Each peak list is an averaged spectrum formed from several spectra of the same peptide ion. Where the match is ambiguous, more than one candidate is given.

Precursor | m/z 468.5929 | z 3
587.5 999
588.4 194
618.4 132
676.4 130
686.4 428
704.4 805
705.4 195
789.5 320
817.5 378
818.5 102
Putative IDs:
1. TRPFDSILAEVR (prob. 60%)
Identified fragments: 587.5 (y5) | 704.4 (b6) | 817.5 (b7) | 588.4 (y5 isotope) | 705.4 (b6 isotope) | 818.5 (b7 isotope)

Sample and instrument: Species sampled: Zea mays. Acquired with HCD fragmentation. Fragments were measured at unit resolution, so match them within 0.5 m/z.